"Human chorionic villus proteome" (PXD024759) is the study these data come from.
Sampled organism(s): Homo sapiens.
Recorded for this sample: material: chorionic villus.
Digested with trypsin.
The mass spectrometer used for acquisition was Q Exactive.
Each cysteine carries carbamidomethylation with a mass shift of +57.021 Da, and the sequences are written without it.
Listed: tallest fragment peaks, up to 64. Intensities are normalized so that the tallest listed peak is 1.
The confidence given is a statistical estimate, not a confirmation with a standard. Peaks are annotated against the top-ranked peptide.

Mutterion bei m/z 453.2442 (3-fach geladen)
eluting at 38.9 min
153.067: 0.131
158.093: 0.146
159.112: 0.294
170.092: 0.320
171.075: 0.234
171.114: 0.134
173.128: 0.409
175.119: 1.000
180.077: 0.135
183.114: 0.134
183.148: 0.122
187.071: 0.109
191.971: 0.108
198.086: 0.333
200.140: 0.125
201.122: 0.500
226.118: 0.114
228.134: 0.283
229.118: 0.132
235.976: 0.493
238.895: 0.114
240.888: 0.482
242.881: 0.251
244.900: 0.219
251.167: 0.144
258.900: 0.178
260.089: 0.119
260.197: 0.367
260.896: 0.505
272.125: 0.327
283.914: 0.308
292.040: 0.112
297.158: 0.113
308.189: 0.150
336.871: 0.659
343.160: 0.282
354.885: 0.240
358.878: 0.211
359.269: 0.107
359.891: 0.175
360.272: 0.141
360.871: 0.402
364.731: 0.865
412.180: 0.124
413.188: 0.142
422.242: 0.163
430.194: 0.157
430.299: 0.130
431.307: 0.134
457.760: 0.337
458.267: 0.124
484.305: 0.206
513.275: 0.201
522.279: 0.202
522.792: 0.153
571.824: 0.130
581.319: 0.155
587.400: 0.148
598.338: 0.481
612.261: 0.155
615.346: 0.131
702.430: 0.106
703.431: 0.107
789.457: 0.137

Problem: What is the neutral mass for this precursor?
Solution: That works out to 1356.711 Da: (m/z − 1.00728) × 3.

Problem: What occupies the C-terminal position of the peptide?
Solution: Arginine, R.

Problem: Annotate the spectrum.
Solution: 175.12 -> y1+ +R; 251.17 -> y4++ +GLR; 308.19 -> y5++ +N; 364.73 -> y6++ +I; 422.24 -> y7++ +D; 457.76 -> y8++ +A; 522.28 -> y9++ +E; 571.82 -> y10++ +V; 158.09 -> y1-NH3+; 484.31 -> y4-NH3+; 598.34 -> y5-NH3+; 513.28 -> y9-H2O++; 198.09 -> b2-H2O+; 297.16 -> b3-H2O+; 612.26 -> b6-H2O+; 343.16 -> int DIN

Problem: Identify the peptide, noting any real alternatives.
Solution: QSVEADINGLRR
Estimated confidence: secure

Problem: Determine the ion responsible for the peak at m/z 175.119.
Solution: At m/z 175.119 the ion is y1+, which denotes the last residue (R), charge 1+.